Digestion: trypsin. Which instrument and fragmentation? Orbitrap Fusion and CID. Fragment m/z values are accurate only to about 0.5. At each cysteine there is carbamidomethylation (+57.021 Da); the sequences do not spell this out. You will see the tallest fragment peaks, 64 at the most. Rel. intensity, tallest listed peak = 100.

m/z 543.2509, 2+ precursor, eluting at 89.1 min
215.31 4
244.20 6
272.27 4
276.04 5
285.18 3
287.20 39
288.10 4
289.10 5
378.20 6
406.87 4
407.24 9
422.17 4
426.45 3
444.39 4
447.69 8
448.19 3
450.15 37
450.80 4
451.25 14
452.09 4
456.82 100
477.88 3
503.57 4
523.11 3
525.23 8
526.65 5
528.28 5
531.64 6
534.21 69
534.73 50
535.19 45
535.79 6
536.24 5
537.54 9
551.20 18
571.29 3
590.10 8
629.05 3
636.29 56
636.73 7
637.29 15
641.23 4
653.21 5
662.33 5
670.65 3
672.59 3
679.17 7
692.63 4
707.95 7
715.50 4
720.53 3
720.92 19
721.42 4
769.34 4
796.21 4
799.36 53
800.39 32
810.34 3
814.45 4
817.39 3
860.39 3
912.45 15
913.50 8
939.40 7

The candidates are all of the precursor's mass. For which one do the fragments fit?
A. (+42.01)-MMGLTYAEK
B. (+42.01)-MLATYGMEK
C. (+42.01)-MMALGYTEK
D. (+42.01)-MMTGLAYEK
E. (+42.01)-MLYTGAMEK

(+42.01)-MLYTGAMEK (E). Compare the matched b and y ions: 5 for A, 9 for B, 5 for C, 5 for D and 14 for E.

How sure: 0.99
Fragment ions: y8²⁺ (456.82); prec-H2O²⁺ (534.21); y6 (636.29); y7 (799.36); b2 (287.20); b3 (450.15); y7 iso1 (800.39); b4 (551.20); y8 (912.45); y3 (407.24); y8 iso1 (913.50); b8 (939.40); a3 (422.17); b7 (810.34)